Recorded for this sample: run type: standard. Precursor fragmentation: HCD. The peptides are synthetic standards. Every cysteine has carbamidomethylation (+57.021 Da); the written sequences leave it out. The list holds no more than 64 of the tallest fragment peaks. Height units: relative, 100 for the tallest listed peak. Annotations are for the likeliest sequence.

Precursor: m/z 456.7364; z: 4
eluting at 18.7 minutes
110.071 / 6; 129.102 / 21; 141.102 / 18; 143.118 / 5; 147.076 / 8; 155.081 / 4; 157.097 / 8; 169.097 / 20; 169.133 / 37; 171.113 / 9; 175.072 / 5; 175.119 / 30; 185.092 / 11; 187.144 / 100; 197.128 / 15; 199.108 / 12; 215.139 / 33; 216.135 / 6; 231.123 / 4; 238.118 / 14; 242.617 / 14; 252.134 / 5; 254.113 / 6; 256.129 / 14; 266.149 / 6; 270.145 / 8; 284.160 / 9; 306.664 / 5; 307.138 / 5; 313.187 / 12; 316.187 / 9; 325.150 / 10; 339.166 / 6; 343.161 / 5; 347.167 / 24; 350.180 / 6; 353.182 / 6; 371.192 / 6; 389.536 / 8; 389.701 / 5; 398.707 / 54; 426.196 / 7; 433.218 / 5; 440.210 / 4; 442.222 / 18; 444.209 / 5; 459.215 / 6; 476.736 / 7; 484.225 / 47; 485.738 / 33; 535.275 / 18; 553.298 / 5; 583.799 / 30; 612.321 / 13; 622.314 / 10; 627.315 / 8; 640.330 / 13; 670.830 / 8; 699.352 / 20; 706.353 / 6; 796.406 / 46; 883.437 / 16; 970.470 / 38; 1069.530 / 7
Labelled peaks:
  110.071 imm. H
  141.102 internal PA-CO
  147.076 internal SS-CO
  157.097 internal SP-CO
  169.097 internal PA
  171.113 internal TP-CO
  175.072 internal SS
  175.119 y1
  185.092 internal SP
  187.144 a2
  197.128 b2-H2O
  199.108 internal TP
  215.139 b2
  216.135 internal SK
  238.118 internal PAS-H2O
  242.617 y4(2+)
  252.134 internal TPA-H2O
  256.129 internal PAS
  266.149 internal SPV-H2O
  270.145 internal TPA
  284.160 internal SPV
  306.664 y5(2+)
  313.187 internal PSK
  316.187 b3
  343.161 internal PASS
  347.167 y3
  350.180 y6(2+)
  371.192 internal SSPV
  389.536 y11(3+)
  389.701 y7-H2O(2+)
  398.707 y7(2+)
  433.218 y8-H2O(2+)
  442.222 y8(2+)
  476.736 y9-H2O(2+)
  484.225 y4
  485.738 y9(2+)
  535.275 y10(2+)
  553.298 b6-H2O
  583.799 y11(2+)
  612.321 y5
  627.315 y12(2+)
  640.330 b7-H2O
  670.830 y13(2+)
  699.352 y6
  706.353 y14(2+)
  796.406 y7
  883.437 y8
  970.470 y9
  1069.530 y10
Candidate: TLTPASSPVSSPSKHGDR, probability 0.99
Calculated monoisotopic mass: 1822.9173 Da | Mass error: -0.5 ppm | Bond coverage: 15 of 17 | Precursor neutral mass: 1822.916 Da